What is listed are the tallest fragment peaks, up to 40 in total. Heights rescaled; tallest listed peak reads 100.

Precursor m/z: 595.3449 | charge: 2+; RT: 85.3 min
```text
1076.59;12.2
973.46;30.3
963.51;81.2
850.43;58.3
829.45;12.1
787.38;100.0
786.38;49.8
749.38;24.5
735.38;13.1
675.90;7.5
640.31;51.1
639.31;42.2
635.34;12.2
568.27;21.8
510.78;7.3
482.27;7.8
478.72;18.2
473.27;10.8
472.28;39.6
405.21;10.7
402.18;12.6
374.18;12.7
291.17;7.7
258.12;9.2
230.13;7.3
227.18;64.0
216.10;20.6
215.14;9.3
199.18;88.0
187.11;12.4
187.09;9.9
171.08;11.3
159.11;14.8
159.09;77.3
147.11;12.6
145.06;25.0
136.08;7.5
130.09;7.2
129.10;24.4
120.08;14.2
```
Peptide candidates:
* ILLTNYPVEK	secure, 99%
Elemental formula: C56H92N12O16; Theoretical neutral mass: 1188.6754 Da; Matched intensity: 42%; Cleavages seen: 7 of 9; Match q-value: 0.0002; Source protein: Dihydroxyacetone kinase subunit DhaK (WMQ36_19670, A0ABV1D9Y4); Location: 36-45; Species: Enterocloster hominis; Residues whose order the peaks leave open: P7-E9
Fragment annotation:
y1-18: 129.10
y1-17: 130.09
Y immonium: 136.08
y1: 147.11
a2: 199.18
b2: 227.18
y4: 472.28
y8^2+: 482.27
y5: 635.34
y6: 749.38
y7: 850.43
y8: 963.51
y9: 1076.59
Likely co-fragmented peptide: SGAWFAYNGSK [z=2] - b2 145.06, b3 216.10, y3 291.17, b4 402.18, y4 405.21, y5 568.27, y6 639.31, y7 786.38

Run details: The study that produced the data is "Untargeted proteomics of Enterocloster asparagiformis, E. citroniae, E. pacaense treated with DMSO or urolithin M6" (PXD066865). Conditions of this sample: material: cell lysate; treatment: vehicle (DMSO); time: 4 h. enzyme=trypsin. Spectra from Orbitrap Fusion.